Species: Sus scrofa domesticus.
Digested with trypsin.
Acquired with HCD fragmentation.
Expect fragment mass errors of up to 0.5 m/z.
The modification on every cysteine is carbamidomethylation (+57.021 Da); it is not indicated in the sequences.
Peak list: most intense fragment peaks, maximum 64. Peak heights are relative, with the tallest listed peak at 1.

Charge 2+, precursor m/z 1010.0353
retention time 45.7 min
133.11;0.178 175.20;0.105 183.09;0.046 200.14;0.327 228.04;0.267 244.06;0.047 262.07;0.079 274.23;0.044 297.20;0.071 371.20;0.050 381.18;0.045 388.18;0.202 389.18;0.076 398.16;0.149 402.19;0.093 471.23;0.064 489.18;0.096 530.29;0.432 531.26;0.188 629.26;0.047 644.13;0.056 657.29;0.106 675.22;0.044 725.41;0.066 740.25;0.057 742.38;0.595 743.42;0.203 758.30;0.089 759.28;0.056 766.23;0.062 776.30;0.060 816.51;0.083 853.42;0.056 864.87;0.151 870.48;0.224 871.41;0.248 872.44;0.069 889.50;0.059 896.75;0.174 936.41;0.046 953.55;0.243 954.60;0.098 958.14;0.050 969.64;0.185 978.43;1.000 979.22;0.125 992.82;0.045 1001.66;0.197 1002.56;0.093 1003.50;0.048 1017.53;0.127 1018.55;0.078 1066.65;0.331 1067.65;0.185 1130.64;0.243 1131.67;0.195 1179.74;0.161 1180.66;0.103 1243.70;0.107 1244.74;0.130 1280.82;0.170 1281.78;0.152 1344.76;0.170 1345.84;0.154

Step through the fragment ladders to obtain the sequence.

The precursor m/z of 1010.0353 at charge 2+ translates to a neutral mass of 2018.056 Da.

y series read C-terminus first; origin at water plus a proton (19.018):
y1 175.20: +156.18 = R
y2 274.23: +99.03 = V
y3 402.19: +127.96 = K/Q
y4 530.29: +128.10 = K/Q
y6 742.38: +212.09 = possibly D + P, or L/I + V (order not shown)
y7 870.48: +128.10 = K/Q
y8 1017.53: +147.05 = possibly F, or M(+15.99)
y9 1130.64: +113.11 = L/I
y10 1243.70: +113.06 = L/I
y11 1344.76: +101.06 = T
MH+ exceeds the last y ion by 674.30, corresponding to a stretch of undetermined residues

b ladder (N-terminus first), start = proton (1.007):
b2 228.04: +227.03 = possibly A + R, or K/Q + V, or L/I + N (order not shown)
b3 388.18: +160.14 = C(+57.02)
b4 489.18: +101.00 = T
b5 675.22: +186.04 = W
b6 776.30: +101.08 = T
b7 889.50: +113.20 = L/I

Result: [227.03]CTWTLL[147.05](K/Q)[212.09](K/Q)(K/Q)VR, incomplete where a mass is shown. Any L could be I.

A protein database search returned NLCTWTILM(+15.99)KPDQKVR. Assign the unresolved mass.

227.03 = NL (calculated 227.127)
147.05 = M(+15.99) (calculated 147.035)
212.09 = PD (calculated 212.080)
Its calculated mass is 2018.044 Da, and the precursor gives 2018.056.

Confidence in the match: 99%
Fragment assignments:
- y1 +R, 175.20
- y2 +V, 274.23
- y3 +K, 402.19
- y4 +Q, 530.29
- y6 +PD, 742.38
- y7 +K, 870.48
- y8 +M(+15.99), 1017.53
- y9 +L, 1130.64
- y10 +I, 1243.70
- y11 +T, 1344.76
- y13(2+) +TW, 816.51
- y14(2+) +C, 896.75
- b2 +NL, 228.04
- b3 +C, 388.18
- b4 +T, 489.18
- b5 +W, 675.22
- b6 +T, 776.30
- b7 +I, 889.50
- y6-NH3, 725.41
- y7-NH3, 853.42
- b3-NH3, 371.20
- b4-H2O, 471.23
- b5-H2O, 657.29
- b6-H2O, 758.30
- b7-H2O, 871.41
- a2, 200.14
- b3 M+1, 389.18
- y4 M+1, 531.26
- y6 M+1, 743.42
- y8 M+1, 1018.55
- y9 M+1, 1131.67
- y11 M+1, 1345.84